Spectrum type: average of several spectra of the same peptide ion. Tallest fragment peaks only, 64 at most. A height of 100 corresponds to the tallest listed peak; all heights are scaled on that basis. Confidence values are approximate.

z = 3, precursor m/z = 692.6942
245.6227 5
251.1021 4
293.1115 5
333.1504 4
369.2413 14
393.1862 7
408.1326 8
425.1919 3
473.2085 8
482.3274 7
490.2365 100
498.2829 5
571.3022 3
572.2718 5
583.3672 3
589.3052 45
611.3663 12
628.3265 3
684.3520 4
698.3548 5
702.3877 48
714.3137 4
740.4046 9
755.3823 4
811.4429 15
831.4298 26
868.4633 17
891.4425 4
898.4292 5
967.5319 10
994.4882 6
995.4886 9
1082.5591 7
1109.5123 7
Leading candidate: ALLALEEAGVDYELVPMSR
How sure: very high, 99%
Modified residues: none | Molecular formula: C92H150N22O30S | Share of listed intensity explained: 86% | Organism: Zea mays
Assigned peaks:
245.6227 5 y4++
251.1021 4 ?
293.1115 5 internal YE
333.1504 4 ?
369.2413 14 b4
393.1862 7 y3
408.1326 8 internal DYE
425.1919 3 ?
473.2085 8 y4-NH3
482.3274 7 b5
490.2365 100 y4
498.2829 5 ?
571.3022 3 ?
572.2718 5 y5-NH3
583.3672 3 a6
589.3052 45 y5
611.3663 12 b6
628.3265 3 ?
684.3520 4 ?
698.3548 5 ?
702.3877 48 y6
714.3137 4 ?
740.4046 9 b7
755.3823 4 ?
811.4429 15 b8
831.4298 26 y7
868.4633 17 b9
891.4425 4 ?
898.4292 5 ?
967.5319 10 b10
994.4882 6 y8
995.4886 9 ?
1082.5591 7 b11
1109.5123 7 y9

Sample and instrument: Sample source (organism): Zea mays. For these spectra the fragmentation method was CID.